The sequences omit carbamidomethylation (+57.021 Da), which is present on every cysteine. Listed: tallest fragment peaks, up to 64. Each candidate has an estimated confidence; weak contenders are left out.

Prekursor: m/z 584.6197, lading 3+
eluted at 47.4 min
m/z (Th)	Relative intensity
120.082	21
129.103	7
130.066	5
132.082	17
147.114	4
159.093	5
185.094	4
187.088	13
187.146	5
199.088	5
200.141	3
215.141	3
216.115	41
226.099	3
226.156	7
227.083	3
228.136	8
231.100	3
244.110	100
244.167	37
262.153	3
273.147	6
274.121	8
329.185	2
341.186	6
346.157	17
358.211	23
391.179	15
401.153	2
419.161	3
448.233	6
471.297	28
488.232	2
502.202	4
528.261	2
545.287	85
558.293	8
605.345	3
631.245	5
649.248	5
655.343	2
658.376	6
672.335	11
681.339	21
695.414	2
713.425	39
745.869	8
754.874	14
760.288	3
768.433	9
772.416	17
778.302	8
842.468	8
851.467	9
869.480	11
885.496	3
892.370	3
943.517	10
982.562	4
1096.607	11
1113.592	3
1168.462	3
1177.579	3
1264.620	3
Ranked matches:
* GWFPSSM(+15.99)TEEILNPK (confidence 99%)
Mods: oxidation on M7
Theoretical neutral mass: 1750.8236 Da
Precursor mass error: +7.8 ppm
Intensity explained: 61%
Taxon: Homo sapiens
Peaks accounted for: 120.082: imm(F), 129.103: y1-18, 147.114: y1, 159.093: imm(W), 185.094: PS internal, 200.141: LN-28 internal, 216.115: a2, 226.099: b2-18, 226.156: y2-18, 228.136: LN internal, 231.100: TE internal, 244.110: b2, 244.167: y2, 341.186: y3-17, 358.211: y3, 391.179: b3, 419.161: PSSM(+15.99) internal, 471.297: y4, 488.232: b4, 672.335: y12-18^2, 681.339: y12^2, 695.414: y6-18, 713.425: y6, 745.869: y13-18^2, 754.874: y13^2, 842.468: y7, 892.370: b8-18, 943.517: y8, 1113.592: y10-64, 1168.462: b10, 1177.579: y10, 1264.620: y11

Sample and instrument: In terms of species, the sample is from Homo sapiens. Protein digestion was performed with trypsin. The peptide ions were fragmented by HCD.